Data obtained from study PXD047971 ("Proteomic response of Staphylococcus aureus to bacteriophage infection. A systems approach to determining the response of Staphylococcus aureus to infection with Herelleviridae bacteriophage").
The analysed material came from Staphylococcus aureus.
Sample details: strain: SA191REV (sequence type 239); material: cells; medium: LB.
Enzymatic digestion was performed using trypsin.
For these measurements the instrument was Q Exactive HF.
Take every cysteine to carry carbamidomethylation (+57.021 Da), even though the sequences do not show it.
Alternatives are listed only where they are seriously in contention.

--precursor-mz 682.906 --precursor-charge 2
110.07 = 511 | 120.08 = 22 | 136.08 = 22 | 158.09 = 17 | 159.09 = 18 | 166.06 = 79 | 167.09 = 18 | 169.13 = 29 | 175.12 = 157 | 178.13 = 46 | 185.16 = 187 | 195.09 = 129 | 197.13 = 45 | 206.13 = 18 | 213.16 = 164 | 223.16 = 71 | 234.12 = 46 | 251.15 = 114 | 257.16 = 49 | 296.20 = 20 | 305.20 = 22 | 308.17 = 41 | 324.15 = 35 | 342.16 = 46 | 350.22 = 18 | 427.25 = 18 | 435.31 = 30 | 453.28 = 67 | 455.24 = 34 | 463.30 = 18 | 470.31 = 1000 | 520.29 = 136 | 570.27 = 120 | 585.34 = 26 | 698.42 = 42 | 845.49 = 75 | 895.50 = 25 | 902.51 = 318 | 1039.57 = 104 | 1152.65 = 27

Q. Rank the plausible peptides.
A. LVIHGFLDPVVR
Conf.: confident

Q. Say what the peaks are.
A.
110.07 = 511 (imm H) | 120.08 = 22 (imm F) | 136.08 = 22 (?) | 158.09 = 17 (y1-NH3) | 159.09 = 18 (?) | 166.06 = 79 (?) | 167.09 = 18 (HG-CO internal) | 169.13 = 29 (PV-CO internal) | 175.12 = 157 (y1) | 178.13 = 46 (?) | 185.16 = 187 (a2) | 195.09 = 129 (HG internal) | 197.13 = 45 (PV internal) | 206.13 = 18 (?) | 213.16 = 164 (b2) | 223.16 = 71 (IH-CO internal) | 234.12 = 46 (?) | 251.15 = 114 (IH internal) | 257.16 = 49 (y2-NH3) | 296.20 = 20 (PVV internal) | 305.20 = 22 (?) | 308.17 = 41 (IHG internal) | 324.15 = 35 (?) | 342.16 = 46 (HGF internal) | 350.22 = 18 (VIH internal) | 427.25 = 18 (?) | 435.31 = 30 (a4) | 453.28 = 67 (y4-NH3) | 455.24 = 34 (IHGF internal) | 463.30 = 18 (b4) | 470.31 = 1000 (y4) | 520.29 = 136 (y9 2+) | 570.27 = 120 (?) | 585.34 = 26 (y5) | 698.42 = 42 (y6) | 845.49 = 75 (y7) | 895.50 = 25 (b8) | 902.51 = 318 (y8) | 1039.57 = 104 (y9) | 1152.65 = 27 (y10)

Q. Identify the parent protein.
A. Fe-S cluster assembly protein SufD (sufD, A0A6G4IRD7), residues 403 to 414; the same sequence is also encoded elsewhere (other genes: 2).

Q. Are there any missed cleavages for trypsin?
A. Zero missed sites.

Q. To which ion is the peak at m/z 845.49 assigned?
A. It is y7 at m/z 845.49: the last 7 residues (FLDPVVR), charge 1+.